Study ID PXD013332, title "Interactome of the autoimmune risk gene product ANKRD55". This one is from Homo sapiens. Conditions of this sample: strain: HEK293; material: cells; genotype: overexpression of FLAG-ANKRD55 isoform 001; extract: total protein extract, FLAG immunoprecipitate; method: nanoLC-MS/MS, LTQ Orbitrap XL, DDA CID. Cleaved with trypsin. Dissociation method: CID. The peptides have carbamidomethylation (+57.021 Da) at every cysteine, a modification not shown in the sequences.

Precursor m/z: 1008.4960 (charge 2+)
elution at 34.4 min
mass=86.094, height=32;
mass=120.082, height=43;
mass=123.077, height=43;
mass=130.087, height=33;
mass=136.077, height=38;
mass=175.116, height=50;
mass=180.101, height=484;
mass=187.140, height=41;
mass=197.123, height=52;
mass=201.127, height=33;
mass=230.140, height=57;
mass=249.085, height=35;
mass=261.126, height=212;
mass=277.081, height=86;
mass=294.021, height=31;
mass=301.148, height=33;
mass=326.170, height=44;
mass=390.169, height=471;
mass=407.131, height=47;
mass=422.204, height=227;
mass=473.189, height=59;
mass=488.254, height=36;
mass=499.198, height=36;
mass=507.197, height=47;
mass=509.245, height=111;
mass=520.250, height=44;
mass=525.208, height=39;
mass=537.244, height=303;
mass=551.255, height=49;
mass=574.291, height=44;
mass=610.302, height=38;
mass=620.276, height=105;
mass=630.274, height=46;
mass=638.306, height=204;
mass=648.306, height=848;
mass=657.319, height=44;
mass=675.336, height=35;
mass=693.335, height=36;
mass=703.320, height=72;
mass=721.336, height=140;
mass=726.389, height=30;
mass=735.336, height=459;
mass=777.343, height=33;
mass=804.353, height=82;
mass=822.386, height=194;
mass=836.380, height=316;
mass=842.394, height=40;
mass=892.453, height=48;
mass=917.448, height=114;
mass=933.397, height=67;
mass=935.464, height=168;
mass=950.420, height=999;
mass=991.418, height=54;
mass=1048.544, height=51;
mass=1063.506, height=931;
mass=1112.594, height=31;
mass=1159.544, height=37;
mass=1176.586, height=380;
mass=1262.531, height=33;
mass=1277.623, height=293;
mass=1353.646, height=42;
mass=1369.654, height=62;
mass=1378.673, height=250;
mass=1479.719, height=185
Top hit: IM[+15.9949]EFTTTLLNTSPEGW[+31.9898]K (0.85)
Chemical formula: C89H138N20O31S
Monoisotopic mass: 2014.9558 Da
Precursor error: +10.8 ppm
Cleavages seen: 13 of 16
Source protein: DNA-dependent protein kinase catalytic subunit (PRKDC, P78527)
Species: Homo sapiens
Precursor neutral mass: 2014.977 Da
Fragment annotation:
86.094  Imm-L/I
120.082  Imm-F
130.087  y1-NH3
261.126  b2
326.170  b3-CH4SO
390.169  b3
422.204  y3
509.245  a4
537.244  b4
551.255  y4
574.291  b5-CH4SO
620.276  b5-H2O
648.306  y5
675.336  b6-CH4SO
721.336  b6-H2O
735.336  y6
822.386  b7-H2O
836.380  y7
933.397  y8-NH3
935.464  b8-H2O
950.420  y8
1048.544  b9-H2O
1063.506  y9
1159.544  y10-NH3
1176.586  y10
1277.623  y11
1378.673  y12
1479.719  y13